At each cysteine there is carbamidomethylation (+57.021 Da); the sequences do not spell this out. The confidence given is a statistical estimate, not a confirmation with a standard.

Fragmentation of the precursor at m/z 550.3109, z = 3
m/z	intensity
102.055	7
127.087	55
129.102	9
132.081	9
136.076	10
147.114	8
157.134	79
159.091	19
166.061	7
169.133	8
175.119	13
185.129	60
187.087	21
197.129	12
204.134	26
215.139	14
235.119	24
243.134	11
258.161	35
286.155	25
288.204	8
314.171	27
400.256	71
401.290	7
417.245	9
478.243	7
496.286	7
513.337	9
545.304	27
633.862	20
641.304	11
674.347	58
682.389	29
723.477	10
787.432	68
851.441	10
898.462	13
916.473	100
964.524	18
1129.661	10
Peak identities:
  147.11 y(1)
  204.13 y(2)
  400.26 y(4)
  513.34 y(5)
  723.48 y(7)
  1129.66 y(10)
  633.86 y(11)^2
  682.39 y(12)^2
  286.16 b(2)
  129.10 y(1)-H2O
  258.16 a(2)
  478.24 int. PHKD
  641.30 int. PHKDY
  136.08 Y immonium
  159.09 W immonium
Top candidate: VWPHKDYPLIPVGK - confident, 99%
Formula: C81H121N19O18
Precursor error: -1.7 ppm
Protein: Catalase (Cat, P24270)
Measured neutral mass: 1647.911 Da
Probable co-eluting peptide: ALELEQELR (2+, m/z 550.80): y(1) 175.12, b(2) 185.13, y(2) 288.20, b(3) 314.17, y(3) 417.25, y(4) 545.30, y(5) 674.35, y(6) 787.43, y(7) 916.47

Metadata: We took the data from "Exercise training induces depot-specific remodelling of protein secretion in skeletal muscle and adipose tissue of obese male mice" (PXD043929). Organism: Mus musculus. Conditions of this sample: material: visceral (epididymal) adipose tissue explant secretome; treatment: exercise training; health: obese; medium: EX-CELL 325 PF CHO serum-free medium. Proteins were subjected to digestion with trypsin.